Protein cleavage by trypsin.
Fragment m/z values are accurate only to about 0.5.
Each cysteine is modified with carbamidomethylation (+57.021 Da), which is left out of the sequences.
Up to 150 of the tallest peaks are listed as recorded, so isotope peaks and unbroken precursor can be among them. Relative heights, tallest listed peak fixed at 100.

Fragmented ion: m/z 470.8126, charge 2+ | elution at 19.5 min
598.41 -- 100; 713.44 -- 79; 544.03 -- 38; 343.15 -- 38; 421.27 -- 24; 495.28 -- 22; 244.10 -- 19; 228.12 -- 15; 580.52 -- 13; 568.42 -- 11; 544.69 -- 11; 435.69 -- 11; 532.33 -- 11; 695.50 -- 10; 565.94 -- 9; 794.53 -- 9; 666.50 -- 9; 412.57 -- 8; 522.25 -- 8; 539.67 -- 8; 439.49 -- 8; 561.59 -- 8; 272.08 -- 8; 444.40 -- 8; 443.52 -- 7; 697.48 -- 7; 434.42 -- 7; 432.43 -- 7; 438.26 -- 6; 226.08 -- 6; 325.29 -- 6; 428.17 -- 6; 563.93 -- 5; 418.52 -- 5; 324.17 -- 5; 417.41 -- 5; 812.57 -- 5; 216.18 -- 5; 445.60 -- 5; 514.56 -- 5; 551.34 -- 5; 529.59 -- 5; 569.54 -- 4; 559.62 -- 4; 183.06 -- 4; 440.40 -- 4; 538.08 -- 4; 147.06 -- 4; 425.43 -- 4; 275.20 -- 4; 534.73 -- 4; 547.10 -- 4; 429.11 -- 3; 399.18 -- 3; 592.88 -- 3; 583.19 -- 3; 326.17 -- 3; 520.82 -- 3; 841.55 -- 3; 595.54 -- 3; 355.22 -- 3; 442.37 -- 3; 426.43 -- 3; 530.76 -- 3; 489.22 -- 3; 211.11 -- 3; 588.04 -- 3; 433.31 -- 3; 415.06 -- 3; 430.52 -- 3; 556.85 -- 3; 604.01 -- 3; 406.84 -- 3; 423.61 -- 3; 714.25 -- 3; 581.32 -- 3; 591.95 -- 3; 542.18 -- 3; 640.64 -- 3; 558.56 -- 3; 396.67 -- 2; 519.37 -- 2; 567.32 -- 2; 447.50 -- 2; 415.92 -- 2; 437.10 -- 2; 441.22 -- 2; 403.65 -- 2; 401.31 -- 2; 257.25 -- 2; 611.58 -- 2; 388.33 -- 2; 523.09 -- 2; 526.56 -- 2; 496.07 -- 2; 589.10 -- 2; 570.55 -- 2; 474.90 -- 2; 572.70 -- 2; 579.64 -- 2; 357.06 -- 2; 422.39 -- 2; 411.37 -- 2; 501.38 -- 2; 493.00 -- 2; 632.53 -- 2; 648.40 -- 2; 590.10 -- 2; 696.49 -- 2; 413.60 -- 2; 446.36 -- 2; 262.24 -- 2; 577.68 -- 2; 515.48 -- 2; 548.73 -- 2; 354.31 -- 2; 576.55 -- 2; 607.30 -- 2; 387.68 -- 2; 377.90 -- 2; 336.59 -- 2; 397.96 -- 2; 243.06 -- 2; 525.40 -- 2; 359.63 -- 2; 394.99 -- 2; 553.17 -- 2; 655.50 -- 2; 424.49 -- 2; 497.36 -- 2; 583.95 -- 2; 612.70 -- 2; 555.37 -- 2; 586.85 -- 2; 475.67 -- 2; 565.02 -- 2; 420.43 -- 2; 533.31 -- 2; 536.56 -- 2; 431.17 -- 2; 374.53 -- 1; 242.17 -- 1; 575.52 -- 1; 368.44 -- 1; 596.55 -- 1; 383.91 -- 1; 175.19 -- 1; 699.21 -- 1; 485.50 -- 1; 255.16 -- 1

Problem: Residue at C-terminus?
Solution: Lysine, i.e. K.

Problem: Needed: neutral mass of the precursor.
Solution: 939.611 Da = 2 × (m/z − 1.00728).

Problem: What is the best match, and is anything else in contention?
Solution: VKDPLIKK
Reliability: near certain, 99%

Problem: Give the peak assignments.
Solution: y1 = 147.06; b2-NH3 = 211.11; b2 = 228.12; y2 = 275.20; b3 = 343.15; y3 = 388.33; y7++ = 421.27; y5 = 598.41; b6 = 666.50; y6-H2O = 695.50; y6-H2O isotope = 696.49; y6 = 713.44; y6 isotope = 714.25; b7 = 794.53; y7 = 841.55

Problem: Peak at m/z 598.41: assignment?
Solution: m/z 598.41 corresponds to y5, i.e. the last 5 residues (PLIKK), charge 1+.

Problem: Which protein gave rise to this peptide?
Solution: Gamma-aminobutyric acid receptor subunit alpha-1 (Gabra1, P62812, Mus musculus), residues 356 to 363.

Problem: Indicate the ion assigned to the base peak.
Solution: The ion y5 gives the peak at m/z 598.41; it corresponds to the last 5 residues (PLIKK), charge 1+.

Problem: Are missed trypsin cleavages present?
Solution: It contains 2, located after K2 and K7.